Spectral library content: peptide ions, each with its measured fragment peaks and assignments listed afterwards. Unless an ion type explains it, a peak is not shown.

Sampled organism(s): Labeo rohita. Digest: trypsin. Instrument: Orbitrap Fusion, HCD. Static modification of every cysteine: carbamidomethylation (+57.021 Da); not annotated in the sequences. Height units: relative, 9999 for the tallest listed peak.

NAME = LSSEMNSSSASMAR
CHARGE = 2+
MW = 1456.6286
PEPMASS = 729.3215
n;mz;norm. int.;label
1;102.0540;1170;imm(E)
2;104.0518;807;imm(M)
3;173.1273;1645;a2
4;175.1174;4230;y1
5;183.1115;1507;b2-H2O
6;201.1221;5115;b2
7;270.1431;2563;b3-H2O
8;377.1947;1101;y3
9;399.1826;1523;b4-H2O
10;417.1986;1834;b4
11;464.2218;1930;y4
12;535.2608;1766;y5
13;622.2914;2978;y6
14;709.3222;4772;y7
15;796.3546;7331;y8
16;910.3958;9999;y9
17;1041.4343;4432;y10
18;1042.4344;5399;y10 M+1
19;1257.5112;1764;y12
P(correct): 0.99

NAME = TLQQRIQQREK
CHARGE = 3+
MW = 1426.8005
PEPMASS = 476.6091
n;mz;norm. int.;label
1;101.0698;1432;imm(Q)
2;102.0538;1947;imm(E)
3;129.1009;9999;y1-H2O
4;130.0849;2417;y1-NH3
5;147.1112;5019;y1
6;187.1424;3051;a2
7;197.1270;2376;b2-H2O
8;215.1377;1410;b2
9;258.1430;2412;y2-H2O
10;276.1541;2206;y2
11;314.1800;2793;b5(2+)
12;344.6930;1177;y5(2+)
13;688.3820;8842;y5
14;801.4564;1839;y6
P(correct): 0.85

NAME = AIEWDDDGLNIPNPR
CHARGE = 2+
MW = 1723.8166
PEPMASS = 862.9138
n;mz;norm. int.;label
1;102.0541;299;imm(E)
2;157.1324;4783;a2
3;159.0903;1542;imm(W)
4;175.1168;1630;y1
5;185.1271;2808;b2
6;255.1403;637;y2-NH3
7;272.1691;1892;y2
8;314.1671;1818;b3
9;466.2362;792;y4-NH3
10;483.2641;9999;y4
11;596.3432;1653;y5
12;710.3924;2572;y6
13;823.4714;1240;y7
14;880.4910;3174;y8
15;995.5068;2255;y9
16;1110.5398;2950;y10
17;1225.5636;3603;y11
18;1411.6561;3043;y12
P(correct): 0.99

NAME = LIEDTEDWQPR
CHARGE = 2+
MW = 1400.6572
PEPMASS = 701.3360
n;mz;norm. int.;label
1;102.0536;189;imm(E)
2;159.0902;451;imm(W)
3;175.1175;982;y1
4;199.0705;302;int(DT-H2O)
5;199.1791;9716;a2
6;215.1378;322;int(IE-CO)
7;217.0802;327;int(DT)
8;227.0651;276;int(ED-H2O)
9;227.1741;3186;b2
10;243.1329;679;int(IE)
11;245.0759;406;int(ED)
12;255.1431;440;y2-NH3
13;272.1703;3449;y2
14;346.1221;512;int(EDT)
15;356.2177;352;b3
16;358.1594;497;int(IED)
17;400.2296;948;y3
18;586.3074;3047;y4
19;830.3801;1777;y6
20;913.4036;303;y7-H2O
21;931.4270;2951;y7
22;1046.4518;4462;y8
23;1157.4877;1471;y9-H2O
24;1175.4965;9999;y9
25;1288.5886;528;y10
P(correct): 0.99